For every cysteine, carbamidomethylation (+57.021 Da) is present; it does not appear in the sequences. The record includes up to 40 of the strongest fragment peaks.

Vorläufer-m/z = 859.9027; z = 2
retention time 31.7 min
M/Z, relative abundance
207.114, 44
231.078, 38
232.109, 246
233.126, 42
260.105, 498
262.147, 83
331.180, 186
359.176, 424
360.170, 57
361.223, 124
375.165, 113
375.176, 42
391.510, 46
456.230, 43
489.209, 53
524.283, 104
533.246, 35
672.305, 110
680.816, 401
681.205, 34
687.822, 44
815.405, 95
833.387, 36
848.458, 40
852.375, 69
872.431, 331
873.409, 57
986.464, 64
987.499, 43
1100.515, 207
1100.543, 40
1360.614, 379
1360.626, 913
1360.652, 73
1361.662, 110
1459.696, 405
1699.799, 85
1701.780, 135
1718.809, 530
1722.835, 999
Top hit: CVVPYNNGGYAYVSR, probability 0.99
Modifications: only the fixed ones
Mass error: +1.5 ppm
Share of listed intensity explained: 60%
Cleavages seen: 10 of 14
Source protein: Stalk cross-band protein StpB (stpB, A0A0H3CAY8)
Protein's organism: Caulobacter vibrioides
Neutral mass: 1717.791 Da
Order not shown by the fragments: C1-V2, G9-A11, S14-R15
Peak annotations:
  1360.63 y12
  260.11 b2
  359.18 b3
  1459.70 y13
  680.82 y12++
  872.43 y8
  232.11 a2
  1100.52 y10
  331.18 a3
  361.22 y3
  375.17 internal PYN
  672.31 y12-NH3++
  524.28 y4
  815.41 y7
  262.15 y2
  986.46 y9
  489.21 internal PYNN
  456.23 b4

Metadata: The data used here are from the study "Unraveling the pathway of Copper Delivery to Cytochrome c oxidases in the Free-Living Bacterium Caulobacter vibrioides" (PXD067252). Sample organism: Caulobacter vibrioides NA1000. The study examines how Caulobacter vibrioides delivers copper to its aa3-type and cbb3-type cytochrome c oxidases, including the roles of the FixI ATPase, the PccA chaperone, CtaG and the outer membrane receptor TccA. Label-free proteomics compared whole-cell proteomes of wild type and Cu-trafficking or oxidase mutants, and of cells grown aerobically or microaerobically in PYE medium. Sample conditions: strain: NA1000; material: whole cells. Digested with trypsin. The experiment used timsTOF Pro as its mass spectrometer.